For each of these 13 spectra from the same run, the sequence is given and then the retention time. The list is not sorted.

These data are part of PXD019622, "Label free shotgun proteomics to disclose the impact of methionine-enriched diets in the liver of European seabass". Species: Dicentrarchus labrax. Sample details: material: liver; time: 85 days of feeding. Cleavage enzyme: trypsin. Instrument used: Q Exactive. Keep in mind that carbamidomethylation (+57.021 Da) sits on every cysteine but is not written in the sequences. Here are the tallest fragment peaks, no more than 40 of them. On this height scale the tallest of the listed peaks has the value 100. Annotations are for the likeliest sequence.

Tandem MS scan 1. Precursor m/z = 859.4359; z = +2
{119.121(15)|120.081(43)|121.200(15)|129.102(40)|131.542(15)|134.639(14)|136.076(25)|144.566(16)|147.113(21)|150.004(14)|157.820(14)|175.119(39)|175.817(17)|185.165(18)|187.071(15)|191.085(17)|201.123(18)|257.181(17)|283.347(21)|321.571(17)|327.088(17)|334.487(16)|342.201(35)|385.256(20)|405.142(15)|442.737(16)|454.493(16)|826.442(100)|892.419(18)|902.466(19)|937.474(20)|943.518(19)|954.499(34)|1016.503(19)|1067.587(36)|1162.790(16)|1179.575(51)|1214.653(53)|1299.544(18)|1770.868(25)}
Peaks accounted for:
175.119  y1 +R
385.256  y3 +PL
826.442  y7
954.499  y8 +Q
1067.587  y9 +I
1214.653  y10 +F
405.142  b4
892.419  b8
937.474  y8-NH3
191.085  a2
187.071  internal EG
120.081  Imm-F
Shortlist:
1. SMEGVFIQPSQEPLR, 0.99
Elution time: 92.0 minutes

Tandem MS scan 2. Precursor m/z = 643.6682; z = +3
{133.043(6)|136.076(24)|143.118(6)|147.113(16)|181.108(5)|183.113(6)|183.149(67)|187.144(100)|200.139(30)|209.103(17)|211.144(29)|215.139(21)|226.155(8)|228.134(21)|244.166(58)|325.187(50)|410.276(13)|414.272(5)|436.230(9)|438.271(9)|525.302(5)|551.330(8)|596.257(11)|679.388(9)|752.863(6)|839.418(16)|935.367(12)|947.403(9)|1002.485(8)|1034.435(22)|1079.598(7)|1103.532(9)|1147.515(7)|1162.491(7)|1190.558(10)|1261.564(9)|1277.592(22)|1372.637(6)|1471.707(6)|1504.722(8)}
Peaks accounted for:
147.113  y1 +K
244.166  y2 +P
414.272  y4 +AV
551.330  y5 +H
679.388  y7 +GA
839.418  y8 +C
1002.485  y9 +Y
1103.532  y10 +T
1190.558  y11 +S
1277.592  y12 +S
1504.722  y14 +NI
752.863  y14^2
215.139  b2 +TL
226.155  y2-H2O
187.144  a2
181.108  internal AH-CO
183.149  internal LP-CO
200.139  internal IN-CO
209.103  internal AH
211.144  internal LP
228.134  internal IN
325.187  internal PIN
438.271  internal LPIN
525.302  internal PINIS
133.043  Imm-C(cam)
136.076  Imm-Y
Shortlist:
1. TLPINISSTYCGAHAVPK, 0.99
Elution time: 69.4 minutes

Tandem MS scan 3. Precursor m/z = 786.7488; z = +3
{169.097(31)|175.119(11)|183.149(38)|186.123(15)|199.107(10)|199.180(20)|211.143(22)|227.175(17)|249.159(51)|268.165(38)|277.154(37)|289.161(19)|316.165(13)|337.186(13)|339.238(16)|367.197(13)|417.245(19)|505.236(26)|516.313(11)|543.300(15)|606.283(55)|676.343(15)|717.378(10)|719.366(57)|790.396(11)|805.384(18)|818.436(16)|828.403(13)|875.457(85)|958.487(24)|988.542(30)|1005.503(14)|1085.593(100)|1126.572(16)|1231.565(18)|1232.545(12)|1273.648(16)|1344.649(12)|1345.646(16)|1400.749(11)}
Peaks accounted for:
175.119  y1 +R
289.161  y2 +N
505.236  y4 +SE
606.283  y5 +T
719.366  y6 +L
818.436  y7 +V
875.457  y8 +G
988.542  y9 +L
1085.593  y10 +P
543.300  y10^2
1400.749  y13 +PAF
277.154  b2 +YI
790.396  b7
958.487  b9 +PA
1126.572  b11 +PA
1273.648  b12 +F
249.159  a2
169.097  internal PA
183.149  internal PL-CO
199.107  internal PT
199.180  internal IL-CO
211.143  internal PL
227.175  internal IL
268.165  internal PLG
316.165  internal PAF
337.186  internal PAPA
367.197  internal PTPA
Shortlist:
1. YILSDPTPAPAFPLGVLTSENR, 0.99
Elution time: 142.4 minutes

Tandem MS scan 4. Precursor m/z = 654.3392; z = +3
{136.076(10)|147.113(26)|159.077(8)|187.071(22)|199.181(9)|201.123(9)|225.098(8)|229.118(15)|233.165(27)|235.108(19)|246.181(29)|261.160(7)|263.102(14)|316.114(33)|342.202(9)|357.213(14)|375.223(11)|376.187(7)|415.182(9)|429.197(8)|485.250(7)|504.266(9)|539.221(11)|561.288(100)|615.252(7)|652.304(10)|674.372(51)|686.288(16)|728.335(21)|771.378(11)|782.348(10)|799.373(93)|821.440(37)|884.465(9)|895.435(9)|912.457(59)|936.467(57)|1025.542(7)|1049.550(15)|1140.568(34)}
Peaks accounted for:
147.113  y1 +K
246.181  y2 +V
375.223  y3 +E
504.266  y4 +E
561.288  y5 +G
674.372  y6 +I
821.440  y7 +F
936.467  y8 +D
1049.550  y9 +L
261.160  b2 +IF
485.250  b4 +SH
728.335  b6 +NE
799.373  b7 +A
912.457  b8 +L
1025.542  b9 +L
1140.568  b10 +D
357.213  y3-H2O
782.348  b7-NH3
895.435  b8-NH3
233.165  a2
771.378  a7
884.465  a8
159.077  internal GE-CO
187.071  internal GE
201.123  internal LD-CO
225.098  internal SH
229.118  internal LD
235.108  internal FS
263.102  internal DF
316.114  internal GEE
342.202  internal LLD
376.187  internal LDF
415.182  internal GEEV
429.197  internal IGEE
Shortlist:
1. IFSHNEALLDFIGEEVK, 0.99
Elution time: 123.1 minutes

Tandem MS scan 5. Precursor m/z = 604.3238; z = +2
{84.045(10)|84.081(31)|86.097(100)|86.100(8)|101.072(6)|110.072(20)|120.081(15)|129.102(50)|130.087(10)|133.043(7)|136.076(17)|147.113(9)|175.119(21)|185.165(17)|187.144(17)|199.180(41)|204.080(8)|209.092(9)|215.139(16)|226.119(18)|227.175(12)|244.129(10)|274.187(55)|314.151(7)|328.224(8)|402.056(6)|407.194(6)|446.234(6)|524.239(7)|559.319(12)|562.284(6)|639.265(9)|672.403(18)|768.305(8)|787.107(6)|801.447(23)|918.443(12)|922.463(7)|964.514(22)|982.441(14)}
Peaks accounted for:
175.119  y1 +R
274.187  y2 +V
446.234  y4 +GD
559.319  y5 +I
672.403  y6 +I
801.447  y7 +E
964.514  y8 +Y
244.129  b2 +DK
407.194  b3 +Y
226.119  b2-H2O
199.180  internal II-CO
227.175  internal II
84.045  Imm-E-H2O
84.081  Imm-K-NH3
86.097  Imm-L/I
136.076  Imm-Y
Shortlist:
1. DKYEIIGDVR, 0.90
Elution time: 53.6 minutes

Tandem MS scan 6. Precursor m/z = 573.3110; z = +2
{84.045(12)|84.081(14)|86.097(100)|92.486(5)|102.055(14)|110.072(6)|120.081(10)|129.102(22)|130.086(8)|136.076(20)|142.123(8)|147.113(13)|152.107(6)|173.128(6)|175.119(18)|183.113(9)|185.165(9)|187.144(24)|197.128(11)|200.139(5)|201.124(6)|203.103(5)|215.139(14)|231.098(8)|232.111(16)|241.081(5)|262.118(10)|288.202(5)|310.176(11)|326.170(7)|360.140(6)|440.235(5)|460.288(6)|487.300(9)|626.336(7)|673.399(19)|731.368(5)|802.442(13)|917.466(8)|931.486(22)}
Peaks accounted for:
175.119  y1 +R
288.202  y2 +L
460.288  y4 +AT
673.399  y6 +VN
802.442  y7 +E
931.486  y8 +E
215.139  b2 +LT
197.128  b2-H2O
326.170  b3-H2O
187.144  a2
203.103  internal TE-CO
231.098  internal TE
360.140  internal TEE
84.045  Imm-E-H2O
86.097  Imm-L/I
102.055  Imm-E
Shortlist:
1. LTEEVNATLR, 0.99
Elution time: 43.1 minutes

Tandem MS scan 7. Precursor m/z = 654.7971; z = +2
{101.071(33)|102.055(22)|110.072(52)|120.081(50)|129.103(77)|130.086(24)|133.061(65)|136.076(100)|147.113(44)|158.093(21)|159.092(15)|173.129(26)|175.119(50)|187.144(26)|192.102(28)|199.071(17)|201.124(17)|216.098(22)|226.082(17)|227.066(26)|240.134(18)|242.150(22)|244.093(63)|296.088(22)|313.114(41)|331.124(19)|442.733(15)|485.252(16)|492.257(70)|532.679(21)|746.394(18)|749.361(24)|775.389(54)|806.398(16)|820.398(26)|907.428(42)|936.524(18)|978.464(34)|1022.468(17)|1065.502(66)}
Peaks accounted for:
175.119  y1 +R
485.252  y3 +YF
749.361  y5 +TY
820.398  y6 +A
907.428  y7 +S
978.464  y8 +A
1065.502  y9 +S
244.093  b2 +DQ
331.124  b3 +S
158.093  y1-NH3
226.082  b2-H2O
227.066  b2-NH3
313.114  b3-H2O
216.098  a2
101.071  Imm-Q
120.081  Imm-F
136.076  Imm-Y
Shortlist:
1. DQSASATYYFR, 0.99
Elution time: 66.7 minutes

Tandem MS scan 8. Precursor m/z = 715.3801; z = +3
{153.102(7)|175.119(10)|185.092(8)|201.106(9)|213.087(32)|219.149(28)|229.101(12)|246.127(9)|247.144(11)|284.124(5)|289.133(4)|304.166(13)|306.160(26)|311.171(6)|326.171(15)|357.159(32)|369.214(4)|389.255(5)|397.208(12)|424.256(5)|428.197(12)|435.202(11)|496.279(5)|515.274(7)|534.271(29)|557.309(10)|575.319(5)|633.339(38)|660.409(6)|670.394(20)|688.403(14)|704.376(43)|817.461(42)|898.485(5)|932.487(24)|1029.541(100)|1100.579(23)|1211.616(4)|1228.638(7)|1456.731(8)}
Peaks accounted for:
175.119  y1 +R
306.160  y2 +M
435.202  y3 +E
534.271  y4 +V
633.339  y5 +V
704.376  y6 +A
817.461  y7 +L
932.487  y8 +D
1029.541  y9 +P
515.274  y9^2
1100.579  y10 +A
1228.638  y11 +Q
1456.731  y13 +PM
247.144  b2 +FV
304.166  b3 +G
575.319  b6 +LGT
688.403  b7 +L
289.133  y2-NH3
1211.616  y11-NH3
557.309  b6-H2O
670.394  b7-H2O
898.485  b9-H2O
219.149  a2
660.409  a7
185.092  internal PD-CO
201.106  internal PM-CO
213.087  internal PD
229.101  internal PM
284.124  internal APD
326.171  internal PDL
357.159  internal PMQ
369.214  internal GTLP
397.208  internal APDL
428.197  internal PMQA
496.279  internal PDLAV
Shortlist:
1. FVGLGTLPMQAPDLAVVEMR, 0.99
Elution time: 143.6 minutes

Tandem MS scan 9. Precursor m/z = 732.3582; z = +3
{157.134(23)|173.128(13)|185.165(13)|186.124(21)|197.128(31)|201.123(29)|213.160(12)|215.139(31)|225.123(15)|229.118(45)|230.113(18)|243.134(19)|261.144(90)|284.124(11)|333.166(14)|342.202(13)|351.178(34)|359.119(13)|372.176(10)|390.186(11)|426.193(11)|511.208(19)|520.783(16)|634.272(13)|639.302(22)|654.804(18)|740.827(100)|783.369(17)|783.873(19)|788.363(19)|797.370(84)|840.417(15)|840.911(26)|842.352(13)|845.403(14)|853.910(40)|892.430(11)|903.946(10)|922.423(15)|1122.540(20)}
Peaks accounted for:
261.144  y2 +LE
390.186  y3 +E
351.178  b3 +NVH
511.208  b4 +C
639.302  b5 +K
922.423  b8 +PGE
1122.540  b10 +TV
654.804  b12^2 +GE
740.827  b14^2 +GD
797.370  b15^2 +L
853.910  b16^2 +L
243.134  y2-H2O
372.176  y3-H2O
333.166  b3-H2O
788.363  b15-H2O^2
845.403  b16-NH3^2
186.124  a2
173.128  internal TV-CO
185.165  internal LV-CO
201.123  internal TV
213.160  internal LV
229.118  internal DL
284.124  internal PGE
342.202  internal DLL
359.119  internal GEGD
426.193  internal HCK
Shortlist:
1. NVHCKPGETVGEGDLLVELE, 0.99
Elution time: 90.4 minutes

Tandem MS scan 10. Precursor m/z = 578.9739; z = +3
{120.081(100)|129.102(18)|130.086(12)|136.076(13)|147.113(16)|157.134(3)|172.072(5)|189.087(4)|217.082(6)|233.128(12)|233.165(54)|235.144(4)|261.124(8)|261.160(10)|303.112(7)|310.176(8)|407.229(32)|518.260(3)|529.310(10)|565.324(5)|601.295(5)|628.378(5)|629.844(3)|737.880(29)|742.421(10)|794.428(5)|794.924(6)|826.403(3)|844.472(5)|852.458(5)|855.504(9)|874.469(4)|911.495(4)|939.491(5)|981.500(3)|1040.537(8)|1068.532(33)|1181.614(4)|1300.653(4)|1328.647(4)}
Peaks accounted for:
147.113  y1 +K
310.176  y2 +Y
407.229  y3 +P
874.469  y7
565.324  y9^2 +VR
629.844  y10^2 +E
737.880  y12^2 +SE
794.428  y13^2 +L
261.160  b2 +FL
129.102  y1-H2O
130.086  y1-NH3
518.260  y4-H2O
233.165  a2
189.087  internal SE-CO
217.082  internal SE
233.128  internal PY-CO
261.124  internal PY
120.081  Imm-F
136.076  Imm-Y
794.924  y13^2+i
Shortlist:
1. FLSEEVRPQLEPYK, 0.99
Elution time: 68.7 minutes

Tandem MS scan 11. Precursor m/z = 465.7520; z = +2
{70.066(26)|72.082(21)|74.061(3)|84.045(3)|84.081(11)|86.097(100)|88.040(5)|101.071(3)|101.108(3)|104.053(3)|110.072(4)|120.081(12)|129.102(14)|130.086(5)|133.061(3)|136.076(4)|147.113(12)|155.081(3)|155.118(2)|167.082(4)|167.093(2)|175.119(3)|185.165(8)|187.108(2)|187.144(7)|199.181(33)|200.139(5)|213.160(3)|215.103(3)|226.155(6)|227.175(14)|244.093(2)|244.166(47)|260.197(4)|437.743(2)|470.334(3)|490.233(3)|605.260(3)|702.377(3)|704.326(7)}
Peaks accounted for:
147.113  y1 +K
244.166  y2 +P
490.233  y4 +MD
605.260  y5 +D
704.326  y6 +V
227.175  b2 +LL
129.102  y1-H2O
130.086  y1-NH3
226.155  y2-H2O
199.181  a2
185.165  internal LV-CO
187.108  internal VD-CO
213.160  internal LV
215.103  internal VD
70.066  Imm-P
72.082  Imm-V
84.081  Imm-K-NH3
86.097  Imm-L/I
88.040  Imm-D
101.108  Imm-K
104.053  Imm-M
Shortlist:
1. LLVDMDPK, 0.99
Elution time: 63.7 minutes

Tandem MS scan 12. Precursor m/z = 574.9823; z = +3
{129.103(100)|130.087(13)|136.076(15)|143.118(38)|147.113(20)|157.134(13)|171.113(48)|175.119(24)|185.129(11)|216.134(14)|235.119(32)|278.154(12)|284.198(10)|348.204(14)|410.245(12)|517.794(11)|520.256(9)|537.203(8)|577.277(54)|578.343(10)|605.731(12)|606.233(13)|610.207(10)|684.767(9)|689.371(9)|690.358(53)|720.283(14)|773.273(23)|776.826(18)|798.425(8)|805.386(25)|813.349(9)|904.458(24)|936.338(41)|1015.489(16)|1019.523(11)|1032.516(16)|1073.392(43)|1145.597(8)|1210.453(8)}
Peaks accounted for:
147.113  y1 +K
278.154  y2 +M
520.256  y5 +GGQ
577.277  y6 +G
690.358  y7 +I
805.386  y8 +D
904.458  y9 +V
1032.516  y10 +Q
1145.597  y11 +I
216.134  b2 +KS
578.343  b5 +KPH
410.245  b7^2 +IQ
129.103  y1-H2O
130.087  y1-NH3
1015.489  y10-NH3
348.204  internal PHI
Shortlist:
1. KSKPHIQVDIGGGQMK, 0.99
Elution time: 24.6 minutes

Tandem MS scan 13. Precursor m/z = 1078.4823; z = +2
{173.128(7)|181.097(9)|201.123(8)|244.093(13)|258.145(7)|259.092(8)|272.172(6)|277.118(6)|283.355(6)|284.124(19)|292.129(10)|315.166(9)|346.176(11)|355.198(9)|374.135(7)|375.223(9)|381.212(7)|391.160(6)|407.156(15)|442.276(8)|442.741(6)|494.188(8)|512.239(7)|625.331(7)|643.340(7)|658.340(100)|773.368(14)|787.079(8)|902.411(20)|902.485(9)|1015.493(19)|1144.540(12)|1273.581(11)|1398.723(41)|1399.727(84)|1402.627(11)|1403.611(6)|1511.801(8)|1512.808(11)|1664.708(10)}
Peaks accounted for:
375.223  y3 +VEK
658.340  y6 +PAD
773.368  y7 +D
902.411  y8 +E
1015.493  y9 +I
1144.540  y10 +E
1273.581  y11 +E
1402.627  y12 +E
1664.708  y14 +DF
201.123  b2 +IS
258.145  y2-H2O
346.176  b3-H2O
173.128  a2
244.093  internal QD
259.092  internal EE
277.118  internal FE
284.124  internal DPA
292.129  internal YQ
391.160  internal QDF
407.156  internal YQD
494.188  internal SYQD
512.239  internal PADVE
Shortlist:
1. ISYQDFEEEIEDPADVEK, 0.99
Probably mixed in: SQLSNLIPESSVSIAGELGPR/2 at m/z 1077.58, with y2 272.172, y4 442.276, b6 643.340, y14 1398.723, y15 1511.801
Elution time: 124.7 minutes